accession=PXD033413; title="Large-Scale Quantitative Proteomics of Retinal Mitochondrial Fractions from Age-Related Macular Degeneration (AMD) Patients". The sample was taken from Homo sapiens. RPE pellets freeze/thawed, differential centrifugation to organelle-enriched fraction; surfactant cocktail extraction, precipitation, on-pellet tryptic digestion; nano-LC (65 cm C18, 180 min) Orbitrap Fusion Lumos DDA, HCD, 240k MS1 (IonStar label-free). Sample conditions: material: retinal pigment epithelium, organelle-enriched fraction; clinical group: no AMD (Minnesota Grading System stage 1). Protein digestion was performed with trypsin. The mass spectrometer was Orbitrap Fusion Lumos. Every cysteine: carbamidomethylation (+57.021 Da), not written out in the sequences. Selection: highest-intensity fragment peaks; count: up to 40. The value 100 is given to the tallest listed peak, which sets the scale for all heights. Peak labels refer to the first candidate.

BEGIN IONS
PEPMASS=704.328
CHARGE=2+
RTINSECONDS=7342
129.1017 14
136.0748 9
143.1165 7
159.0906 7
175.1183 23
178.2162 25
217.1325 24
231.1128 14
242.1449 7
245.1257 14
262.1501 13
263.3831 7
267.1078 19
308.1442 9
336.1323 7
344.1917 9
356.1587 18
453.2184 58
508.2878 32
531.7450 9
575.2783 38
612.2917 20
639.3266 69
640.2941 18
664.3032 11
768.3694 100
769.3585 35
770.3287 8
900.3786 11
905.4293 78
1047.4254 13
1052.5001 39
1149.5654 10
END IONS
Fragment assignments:
175.1183,y1
262.1501,y2
508.2878,y4
639.3266,y5
768.3694,y6
905.4293,y7
453.2184,y7^2
1052.5001,y8
1149.5654,y9
575.2783,y9^2
356.1587,b3
640.2941,b5
900.3786,b7
1047.4254,b8
245.1257,y2-NH3
344.1917,y3-NH3
231.1128,a2
612.2917,a5
267.1078,HE internal
Plausible peptides:
1) (pyro)-QFPFHEMFVSR	0.99
PTMs: cyclisation to pyroglutamate on the N-terminus
Formula: C67H90N16O16S
Calculated monoisotopic mass: 1406.6441 Da
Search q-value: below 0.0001
Protein match: TBC1 domain family member 10A (TBC1D10A, Q9BXI6)
Taxon: Homo sapiens
Measured neutral mass: 1406.641 Da
Residues the ladder does not order: Q1-F2